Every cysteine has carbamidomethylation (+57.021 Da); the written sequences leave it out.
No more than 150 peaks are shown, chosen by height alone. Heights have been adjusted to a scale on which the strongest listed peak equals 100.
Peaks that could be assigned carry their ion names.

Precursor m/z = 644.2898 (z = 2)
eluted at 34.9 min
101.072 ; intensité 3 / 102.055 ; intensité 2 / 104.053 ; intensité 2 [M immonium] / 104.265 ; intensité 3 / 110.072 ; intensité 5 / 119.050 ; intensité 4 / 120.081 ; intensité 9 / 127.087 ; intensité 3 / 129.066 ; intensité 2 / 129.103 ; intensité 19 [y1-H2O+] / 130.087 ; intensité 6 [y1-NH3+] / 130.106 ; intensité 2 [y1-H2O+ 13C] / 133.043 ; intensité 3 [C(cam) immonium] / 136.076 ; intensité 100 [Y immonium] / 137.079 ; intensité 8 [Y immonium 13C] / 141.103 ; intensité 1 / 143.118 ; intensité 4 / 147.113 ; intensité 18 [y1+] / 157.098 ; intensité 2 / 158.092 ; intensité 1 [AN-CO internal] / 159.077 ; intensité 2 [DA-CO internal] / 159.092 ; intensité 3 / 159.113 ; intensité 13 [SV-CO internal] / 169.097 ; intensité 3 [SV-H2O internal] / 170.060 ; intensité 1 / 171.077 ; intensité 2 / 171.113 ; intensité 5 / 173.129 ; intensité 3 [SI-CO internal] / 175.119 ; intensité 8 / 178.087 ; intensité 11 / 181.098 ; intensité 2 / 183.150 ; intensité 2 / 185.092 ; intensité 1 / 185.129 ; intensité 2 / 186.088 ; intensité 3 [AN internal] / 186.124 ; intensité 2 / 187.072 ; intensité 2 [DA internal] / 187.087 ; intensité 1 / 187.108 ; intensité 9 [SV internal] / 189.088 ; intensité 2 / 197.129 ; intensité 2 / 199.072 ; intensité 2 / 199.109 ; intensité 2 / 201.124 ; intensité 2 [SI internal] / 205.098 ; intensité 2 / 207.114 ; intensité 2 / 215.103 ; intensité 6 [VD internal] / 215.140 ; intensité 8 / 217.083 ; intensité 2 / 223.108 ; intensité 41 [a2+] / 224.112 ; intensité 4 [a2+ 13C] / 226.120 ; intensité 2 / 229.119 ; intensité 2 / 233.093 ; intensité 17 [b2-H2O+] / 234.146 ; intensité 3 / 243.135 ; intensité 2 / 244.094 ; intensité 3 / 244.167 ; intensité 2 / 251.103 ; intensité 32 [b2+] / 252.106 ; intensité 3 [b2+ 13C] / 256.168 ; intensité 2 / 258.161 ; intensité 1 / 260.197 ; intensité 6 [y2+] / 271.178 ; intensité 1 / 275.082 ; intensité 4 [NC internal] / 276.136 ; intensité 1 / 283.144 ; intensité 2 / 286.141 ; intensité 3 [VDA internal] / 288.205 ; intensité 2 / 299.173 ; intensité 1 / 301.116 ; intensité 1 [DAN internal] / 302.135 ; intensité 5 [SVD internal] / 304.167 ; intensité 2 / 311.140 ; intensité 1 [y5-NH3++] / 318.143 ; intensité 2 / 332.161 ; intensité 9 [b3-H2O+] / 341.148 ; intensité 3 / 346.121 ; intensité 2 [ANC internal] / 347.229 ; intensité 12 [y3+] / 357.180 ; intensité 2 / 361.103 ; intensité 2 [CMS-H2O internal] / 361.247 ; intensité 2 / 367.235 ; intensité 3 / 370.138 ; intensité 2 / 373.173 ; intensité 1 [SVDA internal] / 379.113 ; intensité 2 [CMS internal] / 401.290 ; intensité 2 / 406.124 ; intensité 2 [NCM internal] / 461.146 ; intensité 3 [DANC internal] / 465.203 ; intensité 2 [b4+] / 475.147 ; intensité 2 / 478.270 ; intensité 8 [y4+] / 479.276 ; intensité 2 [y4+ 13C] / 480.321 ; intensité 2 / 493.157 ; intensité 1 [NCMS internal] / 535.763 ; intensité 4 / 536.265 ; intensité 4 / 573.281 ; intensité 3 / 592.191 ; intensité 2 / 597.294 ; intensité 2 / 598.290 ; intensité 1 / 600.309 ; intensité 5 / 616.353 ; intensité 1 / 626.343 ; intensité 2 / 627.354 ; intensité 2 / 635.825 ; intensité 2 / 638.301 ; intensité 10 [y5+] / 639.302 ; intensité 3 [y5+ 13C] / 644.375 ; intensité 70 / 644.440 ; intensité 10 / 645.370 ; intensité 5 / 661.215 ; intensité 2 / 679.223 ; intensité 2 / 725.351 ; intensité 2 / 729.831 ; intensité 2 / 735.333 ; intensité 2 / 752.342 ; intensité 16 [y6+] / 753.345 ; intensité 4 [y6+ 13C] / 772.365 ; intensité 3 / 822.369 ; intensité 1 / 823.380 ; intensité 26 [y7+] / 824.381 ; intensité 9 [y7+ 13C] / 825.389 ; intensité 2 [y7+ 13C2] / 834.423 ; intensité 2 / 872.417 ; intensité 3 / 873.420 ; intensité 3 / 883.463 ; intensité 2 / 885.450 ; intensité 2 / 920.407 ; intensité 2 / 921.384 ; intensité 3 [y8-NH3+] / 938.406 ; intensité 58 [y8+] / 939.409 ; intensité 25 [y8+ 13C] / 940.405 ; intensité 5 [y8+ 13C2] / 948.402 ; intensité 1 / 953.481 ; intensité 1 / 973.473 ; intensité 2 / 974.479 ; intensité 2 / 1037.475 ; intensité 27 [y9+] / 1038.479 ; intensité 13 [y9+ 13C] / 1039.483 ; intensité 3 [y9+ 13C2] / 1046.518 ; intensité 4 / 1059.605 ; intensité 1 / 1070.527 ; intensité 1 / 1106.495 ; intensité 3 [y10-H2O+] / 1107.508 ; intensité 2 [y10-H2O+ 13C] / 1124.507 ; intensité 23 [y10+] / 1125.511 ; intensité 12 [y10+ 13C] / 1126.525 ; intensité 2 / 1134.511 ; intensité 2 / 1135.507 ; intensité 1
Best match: YSVDANCMSIK, 99%
Molecular formula: C53H86N14O19S2
Precursor mass error: +1.2 ppm
Matched intensity: 66%
Bonds covered: 10 of 10
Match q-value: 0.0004
Protein match: Fasciclin-2-like isoform X1 (LOC116302270, A0A6P8ILU3)
Observed mass: 1286.565 Da
Stretches of unproven order: none

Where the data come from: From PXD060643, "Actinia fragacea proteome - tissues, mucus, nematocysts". Organism of origin: Actinia fragacea. Peptides were produced with trypsin as the protease. The mass spectrometer used was Q Exactive HF, with HCD as the fragmentation method.